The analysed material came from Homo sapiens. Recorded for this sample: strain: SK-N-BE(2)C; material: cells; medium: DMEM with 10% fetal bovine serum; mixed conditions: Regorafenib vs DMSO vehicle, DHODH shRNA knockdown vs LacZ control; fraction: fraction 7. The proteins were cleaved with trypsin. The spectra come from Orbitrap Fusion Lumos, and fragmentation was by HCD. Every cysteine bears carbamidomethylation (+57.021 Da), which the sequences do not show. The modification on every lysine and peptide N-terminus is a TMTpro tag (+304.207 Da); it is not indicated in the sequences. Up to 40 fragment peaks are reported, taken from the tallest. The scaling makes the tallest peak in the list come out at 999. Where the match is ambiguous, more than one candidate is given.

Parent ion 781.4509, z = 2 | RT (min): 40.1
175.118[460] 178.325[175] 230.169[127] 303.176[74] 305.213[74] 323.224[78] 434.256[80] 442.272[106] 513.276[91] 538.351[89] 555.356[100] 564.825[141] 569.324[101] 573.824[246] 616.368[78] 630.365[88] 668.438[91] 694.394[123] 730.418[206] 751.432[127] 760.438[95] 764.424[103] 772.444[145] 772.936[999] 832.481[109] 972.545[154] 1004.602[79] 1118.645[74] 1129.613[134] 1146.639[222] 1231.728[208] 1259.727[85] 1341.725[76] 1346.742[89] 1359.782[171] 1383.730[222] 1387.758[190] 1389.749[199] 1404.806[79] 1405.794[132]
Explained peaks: 175.118 is y1; 303.176 is y2; 305.213 is cleaved tag; 434.256 is b1; 513.276 is y4-NH3; 564.825 is y9++; 573.824 is b7++; 630.365 is b8++; 694.394 is b9++; 730.418 is y6; 772.444 is precursor-H2O++; 772.936 is precursor-NH3++; 832.481 is b4; 972.545 is y8; 1118.645 is a7; 1129.613 is b7-NH3; 1146.639 is b7; 1231.728 is a8; 1259.727 is b8
Top hit: ERLESLNIQR (confidence 0.99)
Mods: only the fixed ones
Calculated mass: 1560.8908 Da
Error: -2.3 ppm
Bonds covered: 6 of 9
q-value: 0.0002
Protein match: Eukaryotic translation initiation factor 3 subunit A (EIF3A, Q14152)
Organism: Homo sapiens
Observed mass: 1560.887 Da